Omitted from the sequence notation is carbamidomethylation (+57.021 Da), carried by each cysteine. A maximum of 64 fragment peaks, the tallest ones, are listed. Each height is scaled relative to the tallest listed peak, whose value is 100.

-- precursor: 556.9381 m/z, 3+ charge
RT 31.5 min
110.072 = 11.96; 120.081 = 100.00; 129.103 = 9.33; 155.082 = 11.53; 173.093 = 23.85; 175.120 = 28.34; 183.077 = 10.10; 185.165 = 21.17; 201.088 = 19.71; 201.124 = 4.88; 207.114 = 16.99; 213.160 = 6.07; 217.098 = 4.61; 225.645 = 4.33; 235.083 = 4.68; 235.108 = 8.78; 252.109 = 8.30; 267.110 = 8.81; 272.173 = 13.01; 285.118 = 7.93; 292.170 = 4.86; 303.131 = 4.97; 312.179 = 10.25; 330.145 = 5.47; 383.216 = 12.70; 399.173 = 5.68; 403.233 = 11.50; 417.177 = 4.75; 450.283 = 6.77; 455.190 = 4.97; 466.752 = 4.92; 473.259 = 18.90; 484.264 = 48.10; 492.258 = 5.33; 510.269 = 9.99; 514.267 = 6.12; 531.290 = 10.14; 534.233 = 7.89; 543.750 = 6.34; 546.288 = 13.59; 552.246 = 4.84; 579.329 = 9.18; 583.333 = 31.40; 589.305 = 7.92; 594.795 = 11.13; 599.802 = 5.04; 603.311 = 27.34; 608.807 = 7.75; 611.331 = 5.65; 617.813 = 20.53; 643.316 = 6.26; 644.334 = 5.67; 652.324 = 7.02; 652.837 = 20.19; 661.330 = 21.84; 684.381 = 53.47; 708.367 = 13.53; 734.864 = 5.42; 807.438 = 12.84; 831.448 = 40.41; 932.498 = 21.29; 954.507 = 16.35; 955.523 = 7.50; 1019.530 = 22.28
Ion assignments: 120.081 immonium F | 684.381 y6 | 484.264 y4 | 831.448 y7 | 583.333 y5 | 175.120 y1 | 173.093 a2 | 1019.530 y9 | 661.330 y13²⁺ | 932.498 y8 | 617.813 y12²⁺ | 201.088 b2 | 207.114 FS-CO internal | 383.216 y3 | 110.072 immonium H | 312.179 y2 | 183.077 b2-H2O | 510.269 y9²⁺ | 235.108 FS internal | 589.305 y11²⁺ | 608.807 y12-H2O²⁺ | 652.324 y13-H2O²⁺ | 330.145 b3-H2O | 734.864 y14²⁺ | 303.131 SGGT internal | 466.752 y8²⁺ | 201.124 TV internal | 292.170 y5²⁺ | 417.177 b4-H2O | 217.098 FS-H2O internal
Best hit: EAFSGGTSTFTVTAHR
P(correct): 0.99
Modifications: none
Error: +1.3 ppm
Matched intensity: 63%
Protein: Transmembrane protein 25 (TMEM25, Q86YD3)
Protein positions: 85-100
Organism: Homo sapiens
Residues the ladder does not order: E1-A2, G6-T7

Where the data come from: Derived from Homo sapiens. Peptide fragmentation: HCD.